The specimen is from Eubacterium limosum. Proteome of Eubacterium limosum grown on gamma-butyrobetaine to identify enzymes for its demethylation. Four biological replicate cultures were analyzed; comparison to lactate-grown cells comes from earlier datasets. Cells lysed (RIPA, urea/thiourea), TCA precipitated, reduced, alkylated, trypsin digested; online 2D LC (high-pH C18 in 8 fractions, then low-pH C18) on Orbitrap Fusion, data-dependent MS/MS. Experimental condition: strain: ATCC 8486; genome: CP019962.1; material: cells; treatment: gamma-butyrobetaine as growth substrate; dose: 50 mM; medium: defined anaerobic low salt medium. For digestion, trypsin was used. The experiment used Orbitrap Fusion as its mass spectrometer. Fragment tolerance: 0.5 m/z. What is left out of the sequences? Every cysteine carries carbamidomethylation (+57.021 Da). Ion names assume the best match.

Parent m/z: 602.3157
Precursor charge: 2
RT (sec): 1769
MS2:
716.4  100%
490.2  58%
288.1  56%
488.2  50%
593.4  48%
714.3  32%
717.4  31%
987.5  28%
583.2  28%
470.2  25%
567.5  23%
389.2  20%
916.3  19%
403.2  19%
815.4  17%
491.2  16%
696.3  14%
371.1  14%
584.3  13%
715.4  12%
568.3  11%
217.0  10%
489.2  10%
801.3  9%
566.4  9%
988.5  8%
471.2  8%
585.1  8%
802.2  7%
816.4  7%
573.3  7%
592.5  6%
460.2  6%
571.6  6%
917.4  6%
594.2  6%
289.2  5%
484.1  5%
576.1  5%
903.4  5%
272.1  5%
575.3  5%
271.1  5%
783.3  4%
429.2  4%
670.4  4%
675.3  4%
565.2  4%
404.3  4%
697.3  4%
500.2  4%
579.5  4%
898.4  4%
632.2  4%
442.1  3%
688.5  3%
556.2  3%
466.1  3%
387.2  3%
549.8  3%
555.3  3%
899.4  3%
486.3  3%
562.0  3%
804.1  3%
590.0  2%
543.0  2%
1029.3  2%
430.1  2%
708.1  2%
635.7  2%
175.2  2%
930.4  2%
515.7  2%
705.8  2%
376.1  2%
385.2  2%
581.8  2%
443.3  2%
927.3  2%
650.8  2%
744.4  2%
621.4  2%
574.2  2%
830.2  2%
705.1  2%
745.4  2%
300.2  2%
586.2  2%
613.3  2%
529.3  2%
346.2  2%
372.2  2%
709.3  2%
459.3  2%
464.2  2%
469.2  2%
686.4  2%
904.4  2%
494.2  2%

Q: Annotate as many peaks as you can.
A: y1 +R 175.2 | y2 +L 288.1 | y3 +D 403.2 | y4 +S 490.2 | y6 +II 716.4 | y7 +V 815.4 | y8 +D 930.4 | y9 +G 987.5 | b2 +TD 217.0 | b4 +GD 389.2 | b5 +V 488.2 | b7 +II 714.3 | b8 +S 801.3 | b9 +D 916.3 | y2-NH3 271.1 | y3-H2O 385.2 | b4-H2O 371.1 | b5-H2O 470.2 | b6-H2O 583.2 | b7-H2O 696.3 | b8-H2O 783.3 | b9-H2O 898.4 | parent-H2O(2+) 593.4 | b4-H2O 13C 372.2 | y3 13C 404.3 | b5-H2O 13C 471.2 | b5 13C 489.2 | y4 13C 491.2 | b6-H2O 13C 584.3 | b7-H2O 13C 697.3 | b7 13C 715.4 | y6 13C 717.4 | y7 13C 816.4 | b9-H2O 13C 899.4 | b9 13C 917.4 | y9 13C 988.5

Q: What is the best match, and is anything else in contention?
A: TDGDVIISDLR, 0.99

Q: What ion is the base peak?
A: m/z 716.4 is identified as y6, representing the last 6 residues (IISDLR), charge 1+.

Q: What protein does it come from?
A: Exopolyphosphatase (B2M23_20365, A0AAC9QYN0), residues 202 to 212 (shared; other genes: 1).

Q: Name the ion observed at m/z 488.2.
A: For m/z 488.2, the assignment is b5: the first 5 residues (TDGDV), charge 1+.